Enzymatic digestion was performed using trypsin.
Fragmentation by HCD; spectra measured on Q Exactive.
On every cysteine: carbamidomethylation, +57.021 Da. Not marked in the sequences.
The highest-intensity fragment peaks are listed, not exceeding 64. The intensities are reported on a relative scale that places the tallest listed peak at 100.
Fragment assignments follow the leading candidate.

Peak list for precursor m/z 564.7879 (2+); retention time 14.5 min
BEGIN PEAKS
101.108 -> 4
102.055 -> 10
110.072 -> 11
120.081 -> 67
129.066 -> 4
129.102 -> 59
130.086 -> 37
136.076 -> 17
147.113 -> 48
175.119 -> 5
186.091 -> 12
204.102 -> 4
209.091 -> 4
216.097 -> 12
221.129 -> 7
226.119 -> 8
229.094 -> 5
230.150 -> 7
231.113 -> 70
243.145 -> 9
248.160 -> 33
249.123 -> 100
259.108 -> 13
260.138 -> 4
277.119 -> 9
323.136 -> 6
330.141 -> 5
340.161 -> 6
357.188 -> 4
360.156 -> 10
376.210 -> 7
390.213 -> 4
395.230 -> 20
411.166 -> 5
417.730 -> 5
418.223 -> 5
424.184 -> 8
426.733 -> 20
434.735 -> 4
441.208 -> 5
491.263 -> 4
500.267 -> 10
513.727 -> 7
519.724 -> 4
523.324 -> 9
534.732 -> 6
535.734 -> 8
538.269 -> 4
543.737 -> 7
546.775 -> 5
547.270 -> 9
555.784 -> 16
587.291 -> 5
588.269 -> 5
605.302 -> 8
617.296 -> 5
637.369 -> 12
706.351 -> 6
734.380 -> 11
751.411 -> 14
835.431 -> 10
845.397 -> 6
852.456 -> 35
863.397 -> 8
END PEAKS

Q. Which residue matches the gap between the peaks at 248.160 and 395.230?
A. For a gap of 147.070, the match is phenylalanine (F), with residue mass 147.068.

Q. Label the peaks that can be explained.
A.
y1: 147.113
y2: 248.160
y3: 395.230
y4: 523.324
y5: 637.369
y6: 751.411
y6 2+: 376.210
y7: 852.456
y7 2+: 426.733
y8 2+: 500.267
b2: 277.119
b7 2+: 441.208
y1-H2O: 129.102
y1-NH3: 130.086
y2-H2O: 230.150
y6-NH3: 734.380
y7-NH3: 835.431
y7-H2O 2+: 417.730
y7-NH3 2+: 418.223
y8-H2O 2+: 491.263
b2-H2O: 259.108
b3-H2O: 360.156
a1: 102.055
a2: 249.123
precursor-H2O 2+: 555.784
int. TN: 216.097
int. NN: 229.094
int. NK: 243.145
int. TNN: 330.141
int. NNK: 357.188
int. NKF: 390.213
immonium K: 101.108
immonium F: 120.081

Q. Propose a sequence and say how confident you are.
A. EFTNNKFTK
Chance of being right: 99%
Lower-ranked matches: n/a

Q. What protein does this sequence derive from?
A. ferroxidase (cp, A0A1S3KL83), residues 840 to 848.

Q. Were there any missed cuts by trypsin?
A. 1, C-terminal to K6.